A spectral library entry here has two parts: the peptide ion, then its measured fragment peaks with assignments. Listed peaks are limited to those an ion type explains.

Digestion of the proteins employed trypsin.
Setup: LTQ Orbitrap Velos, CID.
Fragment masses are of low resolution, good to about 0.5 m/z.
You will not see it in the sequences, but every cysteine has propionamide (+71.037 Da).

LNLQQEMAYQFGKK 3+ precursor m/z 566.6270
228.09;44 b2|341.31;30 b3|452.21;49 b4-NH3|551.49;45 y9++|607.38;30 y5|615.51;270 y10++|
670.65;96 y11-H2O++ or y11-NH3++|679.52;256 y11++|726.95;139 y12-H2O++|736.10;999 y12++|776.40;22 b13++|793.15;314 y13++
Match confidence: secure

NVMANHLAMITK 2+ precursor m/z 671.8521
492.26;141 y4|563.35;132 y5|565.44;999 y10++|615.03;217 y11++|663.22;740 parent-H2O++|780.49;94 b7|
813.33;148 y7|851.49;110 b8|927.51;235 y8|928.69;175 y8 isotope|982.52;116 b9|998.55;374 y9|
999.55;150 y9 isotope|1095.54;221 b10|1096.53;93 b10 isotope|1129.60;390 y10|1130.58;197 y10 isotope
Match confidence: secure